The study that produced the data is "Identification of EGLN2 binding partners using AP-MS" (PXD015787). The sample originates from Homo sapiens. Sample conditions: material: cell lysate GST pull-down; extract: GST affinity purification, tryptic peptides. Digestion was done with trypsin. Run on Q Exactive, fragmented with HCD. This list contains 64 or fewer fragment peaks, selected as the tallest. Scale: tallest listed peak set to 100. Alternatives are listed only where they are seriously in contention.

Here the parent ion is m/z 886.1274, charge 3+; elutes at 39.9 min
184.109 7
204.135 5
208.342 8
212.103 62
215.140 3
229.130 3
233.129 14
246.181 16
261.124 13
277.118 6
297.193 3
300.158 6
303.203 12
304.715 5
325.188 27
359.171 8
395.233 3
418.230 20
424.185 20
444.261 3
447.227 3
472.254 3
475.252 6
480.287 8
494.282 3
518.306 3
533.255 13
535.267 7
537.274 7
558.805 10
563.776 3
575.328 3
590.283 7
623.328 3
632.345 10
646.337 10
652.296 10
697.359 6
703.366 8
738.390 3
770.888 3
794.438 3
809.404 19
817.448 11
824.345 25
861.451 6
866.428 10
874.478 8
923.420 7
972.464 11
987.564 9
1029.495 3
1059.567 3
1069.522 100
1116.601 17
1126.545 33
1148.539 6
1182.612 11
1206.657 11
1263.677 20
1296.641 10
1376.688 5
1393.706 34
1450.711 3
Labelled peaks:
ion	m/z
y2	246.181
y4	418.230
y5	533.255
y6	646.337
y7	809.404
y8	972.464
y9	1069.522
y9 2+	535.267
y10	1182.612
y11	1296.641
y12	1393.706
y12 2+	697.359
y13 2+	770.888
b4	575.328
b6	817.448
b7	874.478
b8	987.564
b8 2+	494.282
b9	1116.601
b9 2+	558.805
b10	1263.677
b10 2+	632.345
b13 2+	794.438
y12-NH3	1376.688
b10-H2O 2+	623.328
internal-PN-CO	184.109
internal-PN	212.103
internal-PY-CO	233.129
internal-PY	261.124
internal-FE	277.118
internal-ELG	300.158
internal-PNL	325.188
internal-FPN	359.171
internal-PYY	424.185
internal-FELG	447.227
internal-FPNL	472.254
internal-LPYY	537.274
internal-PYYID	652.296
Peptide call: (+57.02)-NKKFELGLEFPNLPYYIDGDVK [outside chance]; NK(+57.02)KFELGLEFPNLPYYIDGDVK [outside chance]; NKK(+57.02)FELGLEFPNLPYYIDGDVK [outside chance]; NKKFE(+57.02)LGLEFPNLPYYIDGDVK [outside chance]
Positional isomers that this scan does not fully resolve.